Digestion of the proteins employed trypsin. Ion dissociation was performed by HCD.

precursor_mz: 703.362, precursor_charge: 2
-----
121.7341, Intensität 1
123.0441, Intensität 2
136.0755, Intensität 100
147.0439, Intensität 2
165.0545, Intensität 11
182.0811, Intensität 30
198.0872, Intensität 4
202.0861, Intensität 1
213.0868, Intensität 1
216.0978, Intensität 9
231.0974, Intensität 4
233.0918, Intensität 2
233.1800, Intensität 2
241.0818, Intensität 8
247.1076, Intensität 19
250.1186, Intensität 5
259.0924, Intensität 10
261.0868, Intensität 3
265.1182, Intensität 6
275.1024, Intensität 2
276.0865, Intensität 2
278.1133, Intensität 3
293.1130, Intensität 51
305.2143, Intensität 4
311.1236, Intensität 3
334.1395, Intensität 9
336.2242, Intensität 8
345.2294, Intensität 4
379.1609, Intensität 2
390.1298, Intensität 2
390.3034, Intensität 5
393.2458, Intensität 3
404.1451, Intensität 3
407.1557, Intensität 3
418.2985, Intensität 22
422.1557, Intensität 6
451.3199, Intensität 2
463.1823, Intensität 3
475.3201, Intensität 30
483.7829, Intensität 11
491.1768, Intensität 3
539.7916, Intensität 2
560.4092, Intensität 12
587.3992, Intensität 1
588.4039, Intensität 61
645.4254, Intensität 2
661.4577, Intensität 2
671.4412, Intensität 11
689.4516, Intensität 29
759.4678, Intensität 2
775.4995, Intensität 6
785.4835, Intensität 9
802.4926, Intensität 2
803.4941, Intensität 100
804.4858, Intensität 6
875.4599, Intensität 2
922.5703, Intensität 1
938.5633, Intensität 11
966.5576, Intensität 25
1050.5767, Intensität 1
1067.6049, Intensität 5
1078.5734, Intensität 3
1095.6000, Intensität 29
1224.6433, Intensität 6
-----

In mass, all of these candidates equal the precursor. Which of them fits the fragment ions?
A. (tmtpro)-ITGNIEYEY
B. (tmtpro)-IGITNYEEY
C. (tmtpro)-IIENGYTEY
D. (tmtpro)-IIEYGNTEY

B, (tmtpro)-IGITNYEEY.

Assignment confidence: 0.99
Explained peaks: [(182.0811, "y1"), (311.1236, "y2"), (418.2985, "b1"), (475.3201, "b2"), (588.4039, "b3"), (689.4516, "b4"), (803.4941, "b5"), (966.5576, "b6"), (1095.6000, "b7"), (1224.6433, "b8"), (293.1130, "y2-18"), (422.1557, "y3-18"), (671.4412, "b4-18"), (785.4835, "b5-18"), (1078.5734, "b7-17"), (390.3034, "a1"), (560.4092, "a3"), (661.4577, "a4"), (775.4995, "a5"), (938.5633, "a6"), (1067.6049, "a7"), (198.0872, "internal TN-18"), (216.0978, "internal TN"), (231.0974, "internal EE-28"), (241.0818, "internal EE-18"), (250.1186, "internal NY-28"), (259.0924, "internal EE"), (278.1133, "internal NY"), (379.1609, "internal TNY"), (407.1557, "internal NYE"), (136.0755, "imm(Y)"), (305.2143, "whole tag")]